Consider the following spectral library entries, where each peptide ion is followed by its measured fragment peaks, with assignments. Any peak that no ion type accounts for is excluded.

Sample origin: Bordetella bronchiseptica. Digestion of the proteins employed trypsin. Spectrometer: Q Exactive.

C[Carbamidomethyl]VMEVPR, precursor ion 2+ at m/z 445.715
102.055:3(immonium E) 104.053:7(immonium M) 112.087:7(immonium R-NH3) 133.043:29(a1) 158.092:14(y1-NH3)
175.119:33(y1) 232.112:100(a2) 255.146:38(y2-NH3) 260.108:13(b2) 261.089:14(int ME)
272.172:20(y2) 371.240:18(y3) 500.283:14(y4) 631.323:55(y5) 730.390:8(y6)
Confidence: very strong

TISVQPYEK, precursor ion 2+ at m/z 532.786
101.072:20(immonium Q) 129.103:4(y1-H2O) 130.086:2(y1-NH3) 136.076:6(immonium Y) 147.113:4(y1)
159.113:8(int SV-CO) 187.110:5(int SV) 187.144:100(a2) 201.123:2(int IS) 215.139:11(b2)
233.129:5(int PY-CO) 258.146:6(y2-H2O) 261.123:7(int PY) 265.117:1(int YE-CO) 276.155:6(y2)
284.161:4(b3-H2O) 293.111:2(int YE) 302.171:2(b3) 315.166:5(int SVQ) 390.167:9(int PYE)
439.218:4(y3) 536.273:33(y4) 646.316:5(y5-H2O) 647.306:8(y5-NH3) 664.334:1(y5)
763.394:2(y6) 850.431:19(y7)
Confidence: very strong